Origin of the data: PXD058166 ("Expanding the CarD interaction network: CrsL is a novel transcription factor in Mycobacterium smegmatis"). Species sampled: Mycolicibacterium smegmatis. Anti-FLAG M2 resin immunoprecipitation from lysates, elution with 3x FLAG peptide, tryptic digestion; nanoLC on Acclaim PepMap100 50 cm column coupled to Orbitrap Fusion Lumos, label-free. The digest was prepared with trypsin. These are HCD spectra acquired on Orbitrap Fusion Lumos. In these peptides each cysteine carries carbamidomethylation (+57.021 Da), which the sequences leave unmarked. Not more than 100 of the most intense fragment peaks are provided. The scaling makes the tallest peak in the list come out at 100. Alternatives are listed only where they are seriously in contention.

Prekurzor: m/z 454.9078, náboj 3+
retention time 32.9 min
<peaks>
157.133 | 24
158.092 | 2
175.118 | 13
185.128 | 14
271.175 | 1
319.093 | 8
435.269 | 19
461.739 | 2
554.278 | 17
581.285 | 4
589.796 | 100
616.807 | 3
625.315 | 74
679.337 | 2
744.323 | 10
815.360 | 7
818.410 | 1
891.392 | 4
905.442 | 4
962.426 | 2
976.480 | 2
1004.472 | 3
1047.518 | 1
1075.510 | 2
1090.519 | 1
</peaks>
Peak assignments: y1 at 175.118, y3 at 435.269, y5 at 679.337, y7++ at 461.739, y9++ at 554.278, y10++ at 589.796, y11++ at 625.315, b2 at 185.128, b10 at 1075.510, y1-NH3 at 158.092, y2-NH3 at 271.175, y6-NH3 at 818.410, y7-NH3 at 905.442, y9-NH3 at 1090.519, y10-NH3++ at 581.285, y11-NH3++ at 616.807, a2 at 157.133, a10 at 1047.518
Rank 1: LAAGQSREDFLR [0.99]
Modifications: none
Protein's organism: Mycolicibacterium smegmatis
Specificity: one end was not made by the enzyme
Stretches of unproven order: G4-Q5, S6-R7, E8-D9